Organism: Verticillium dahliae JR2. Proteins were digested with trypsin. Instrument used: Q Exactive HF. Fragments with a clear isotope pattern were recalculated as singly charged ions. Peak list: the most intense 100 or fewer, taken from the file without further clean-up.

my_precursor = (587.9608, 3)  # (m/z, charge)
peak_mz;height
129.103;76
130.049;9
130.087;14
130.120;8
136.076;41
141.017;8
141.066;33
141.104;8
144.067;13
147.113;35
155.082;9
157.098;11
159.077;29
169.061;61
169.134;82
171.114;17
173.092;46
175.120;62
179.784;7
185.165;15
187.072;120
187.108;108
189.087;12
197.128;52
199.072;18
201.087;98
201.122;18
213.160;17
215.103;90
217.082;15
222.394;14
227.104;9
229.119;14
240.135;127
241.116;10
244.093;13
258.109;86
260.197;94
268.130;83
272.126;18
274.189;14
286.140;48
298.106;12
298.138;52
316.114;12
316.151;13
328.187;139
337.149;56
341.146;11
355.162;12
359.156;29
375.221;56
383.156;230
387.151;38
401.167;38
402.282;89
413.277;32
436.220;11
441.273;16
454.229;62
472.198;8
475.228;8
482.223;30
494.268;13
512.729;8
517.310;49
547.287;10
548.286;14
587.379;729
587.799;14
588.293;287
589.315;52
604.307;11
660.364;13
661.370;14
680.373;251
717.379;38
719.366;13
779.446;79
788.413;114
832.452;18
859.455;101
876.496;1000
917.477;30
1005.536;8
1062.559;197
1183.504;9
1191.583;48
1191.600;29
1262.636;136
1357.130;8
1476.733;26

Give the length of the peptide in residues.
16 residues.

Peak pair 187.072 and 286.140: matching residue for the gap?
Delta = 99.068; match: valine (V) (residue mass 99.068).

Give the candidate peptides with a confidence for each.
EGVDVAEGEPVYDKVR
Est. probability: 99%

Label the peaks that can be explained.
{"175.120": "y1", "274.189": "y2", "402.282": "y3", "517.310": "y4", "680.373": "y5", "779.446": "y6", "876.496": "y7", "1005.536": "y8", "1062.559": "y9", "1191.600": "y10", "1262.636": "y11", "1476.733": "y13", "187.072": "b2", "286.140": "b3", "401.167": "b4", "494.268": "y8-H2O²⁺", "169.061": "b2-H2O", "268.130": "b3-H2O", "383.156": "b4-H2O", "482.223": "b5-H2O", "159.077": "a2", "129.103": "internal GV-CO", "157.098": "internal GV", "169.134": "internal PV-CO", "171.114": "internal VA", "173.092": "internal AE-CO", "187.108": "internal VD-CO", "197.128": "internal PV", "201.087": "internal AE", "215.103": "internal VD", "227.104": "internal EP", "258.109": "internal AEG", "272.126": "internal GVD", "298.106": "internal EGE-H2O", "316.114": "internal EGE", "387.151": "internal AEGE", "136.076": "imm(Y)"}

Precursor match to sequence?
The calculated value is m/z 587.9600, and the resulting error is +1.4 ppm.